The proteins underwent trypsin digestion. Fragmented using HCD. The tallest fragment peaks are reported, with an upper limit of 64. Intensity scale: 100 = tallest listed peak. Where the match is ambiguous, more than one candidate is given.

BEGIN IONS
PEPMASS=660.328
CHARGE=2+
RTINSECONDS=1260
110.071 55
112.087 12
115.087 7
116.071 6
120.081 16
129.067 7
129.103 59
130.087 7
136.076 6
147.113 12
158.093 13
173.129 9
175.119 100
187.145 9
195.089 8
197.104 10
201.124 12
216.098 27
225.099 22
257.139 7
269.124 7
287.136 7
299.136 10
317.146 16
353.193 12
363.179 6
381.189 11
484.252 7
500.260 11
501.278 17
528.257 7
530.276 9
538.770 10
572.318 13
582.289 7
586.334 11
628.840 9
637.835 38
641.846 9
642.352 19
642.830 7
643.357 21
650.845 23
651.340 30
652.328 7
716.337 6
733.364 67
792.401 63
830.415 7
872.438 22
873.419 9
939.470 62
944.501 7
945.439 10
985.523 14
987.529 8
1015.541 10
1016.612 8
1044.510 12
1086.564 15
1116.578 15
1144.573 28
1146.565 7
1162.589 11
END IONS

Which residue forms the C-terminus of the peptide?
It is arginine (R).

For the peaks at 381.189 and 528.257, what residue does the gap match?
The match is phenylalanine (F): gap 147.068, residue mass 147.068.

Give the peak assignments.
110.071  immonium H
112.087  immonium R-NH3
120.081  immonium F
129.103  a2
136.076  immonium Y
158.093  y1-NH3
175.119  y1
197.104  int SH-CO
225.099  int SH
353.193  a4
363.179  b4-H2O
381.189  b4
484.252  y5-NH3
500.260  a5
501.278  y5
528.257  b5
538.770  y10^2
572.318  y6
582.289  y11^2
792.401  y8
939.470  y9

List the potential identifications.
GVSHFGYAPGTAR (near certain)

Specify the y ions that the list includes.
y1, y5, y6, y8, y9, y10 and y11.